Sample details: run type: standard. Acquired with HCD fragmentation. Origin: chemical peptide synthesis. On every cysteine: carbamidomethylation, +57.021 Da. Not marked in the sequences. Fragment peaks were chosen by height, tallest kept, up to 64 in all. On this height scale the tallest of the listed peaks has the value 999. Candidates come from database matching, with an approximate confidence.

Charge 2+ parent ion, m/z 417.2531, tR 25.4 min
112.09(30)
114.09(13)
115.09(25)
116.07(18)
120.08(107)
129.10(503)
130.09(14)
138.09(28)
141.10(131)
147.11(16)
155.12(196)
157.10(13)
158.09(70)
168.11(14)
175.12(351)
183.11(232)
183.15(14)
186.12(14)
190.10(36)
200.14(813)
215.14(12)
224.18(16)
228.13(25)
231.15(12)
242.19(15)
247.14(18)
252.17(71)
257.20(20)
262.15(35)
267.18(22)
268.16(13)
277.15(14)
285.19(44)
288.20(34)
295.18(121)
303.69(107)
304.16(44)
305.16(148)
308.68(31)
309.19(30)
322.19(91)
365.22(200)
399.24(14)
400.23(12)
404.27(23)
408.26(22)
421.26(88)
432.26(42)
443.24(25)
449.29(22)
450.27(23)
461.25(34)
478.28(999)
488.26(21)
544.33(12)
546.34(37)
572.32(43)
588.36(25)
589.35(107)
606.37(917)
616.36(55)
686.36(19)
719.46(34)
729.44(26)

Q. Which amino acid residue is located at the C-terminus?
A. R, arginine.

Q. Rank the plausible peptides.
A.
1. NIKGVFR	99%

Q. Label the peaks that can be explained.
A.
ion	m/z
y4	478.28
y5	606.37
a2	200.14
int(GV-CO)	129.10
y1	175.12
y2-NH3	305.16
y5-NH3(2+)	295.18
y5-NH3	589.35
imm(F)	120.08
y5(2+)	303.69
y2	322.19
y3	421.26
y1-NH3	158.09
int(KGV)	285.19
int(KGVF)	432.26
y4-NH3	461.25
y6	719.46
imm(R-NH3)	112.09
b2	228.13
int(VF)	247.14
int(IK)	242.19
int(KG)	186.12
int(GV)	157.10

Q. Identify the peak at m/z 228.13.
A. m/z 228.13 is identified as b2, representing the first 2 residues (NI), charge 1+.